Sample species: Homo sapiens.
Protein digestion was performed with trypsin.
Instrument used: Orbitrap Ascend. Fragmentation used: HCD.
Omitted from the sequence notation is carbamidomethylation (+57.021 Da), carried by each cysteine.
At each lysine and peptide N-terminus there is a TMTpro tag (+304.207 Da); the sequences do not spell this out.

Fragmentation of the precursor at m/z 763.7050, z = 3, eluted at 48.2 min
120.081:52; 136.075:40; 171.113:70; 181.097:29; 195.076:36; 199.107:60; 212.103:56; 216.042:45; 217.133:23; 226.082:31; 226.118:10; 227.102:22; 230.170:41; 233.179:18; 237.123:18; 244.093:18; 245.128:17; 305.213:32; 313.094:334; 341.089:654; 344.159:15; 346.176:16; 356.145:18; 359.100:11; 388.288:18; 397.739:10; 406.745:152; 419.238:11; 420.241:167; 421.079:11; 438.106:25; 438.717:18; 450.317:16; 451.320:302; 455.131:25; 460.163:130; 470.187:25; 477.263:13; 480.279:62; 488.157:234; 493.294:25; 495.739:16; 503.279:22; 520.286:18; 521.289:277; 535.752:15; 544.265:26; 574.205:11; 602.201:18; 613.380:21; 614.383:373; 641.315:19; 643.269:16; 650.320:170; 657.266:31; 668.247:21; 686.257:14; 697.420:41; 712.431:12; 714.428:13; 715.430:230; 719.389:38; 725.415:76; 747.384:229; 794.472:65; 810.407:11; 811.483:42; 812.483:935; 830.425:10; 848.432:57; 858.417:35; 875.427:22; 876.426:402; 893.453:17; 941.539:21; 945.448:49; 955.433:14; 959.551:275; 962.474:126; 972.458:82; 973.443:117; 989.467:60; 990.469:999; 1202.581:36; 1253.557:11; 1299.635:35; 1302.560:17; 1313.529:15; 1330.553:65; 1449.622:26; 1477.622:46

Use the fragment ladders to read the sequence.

Precursor m/z 763.7050 at 3+ works out to 2288.093 Da neutral mass.

y-ion ladder, read starting at the C-terminus, from H2O plus a proton (19.018):
y1 451.320: +432.302 = K(+304.21)
y2 614.383: +163.063 = Y
y3 715.430: +101.047 = T
y4 812.483: +97.053 = P
y5 959.551: +147.068 = F
y6 1202.581: +243.030 = Y(+79.97)
y7 1299.635: +97.054 = P
Last y ion to MH+: 989.47 = residues left unassigned

Series: b; read from: N-terminus; start: a proton (1.007):
b1 420.241: +419.234 = D with the terminal +304.21
b2 521.289: +101.048 = T
b4 747.384: +226.095 = a gap that may be E + P (this step gives no order)
b5 876.426: +129.042 = E
b6 990.469: +114.043 = N
b 1330.553: +340.084 = residues left unassigned
b 1477.622: +147.069 = F

Sequence with mass gaps: DT[gap 226.095]ENPY[+79.9663]FPTYK.

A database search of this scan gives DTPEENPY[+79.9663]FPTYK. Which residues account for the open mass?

226.095 = PE (calculated 226.095)
Whole peptide: calculated 2288.090 Da, measured 2288.093.

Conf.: very strong, 99%
Peak identities: 451.32 [y1]; 614.38 [y2]; 715.43 [y3]; 812.48 [y4]; 406.75 [y4++]; 959.55 [y5]; 480.28 [y5++]; 1202.58 [y6]; 1299.64 [y7]; 650.32 [y7++]; 420.24 [b1]; 521.29 [b2]; 747.38 [b4]; 876.43 [b5]; 990.47 [b6]; 1330.55 [b8]; 1477.62 [b9]; 697.42 [y3-H2O]; 794.47 [y4-H2O]; 397.74 [y4-H2O++]; 941.54 [y5-H2O]; 641.32 [y7-H2O++]; 503.28 [b2-H2O]; 858.42 [b5-H2O]; 972.46 [b6-H2O]; 973.44 [b6-NH3]; 1313.53 [b8-NH3]; 493.29 [a2]; 719.39 [a4]; 848.43 [a5]; 962.47 [a6]; 1302.56 [a8]; 1449.62 [a9]; 171.11 [int. TP-CO]; 181.10 [int. TP-H2O]; 199.11 [int. TP]; 212.10 [int. NP]; 217.13 [int. FP-CO]; 226.08 [int. EN-H2O]; 227.10 [int. PE]; 244.09 [int. EN]; 245.13 [int. FP]; 313.09 [int. PY[+79.9663]-CO]; 341.09 [int. PY[+79.9663]]; 346.18 [int. FPT]; 356.15 [int. PEE]; 455.13 [int. NPY[+79.9663]]; 470.19 [int. PEEN]; 488.16 [int. PY[+79.9663]F]; 602.20 [int. NPY[+79.9663]F]; 686.26 [int. PY[+79.9663]FPT]; 120.08 [imm F]; 136.08 [imm Y]; 216.04 [imm Y(ph)]; 305.21 [cleaved tag]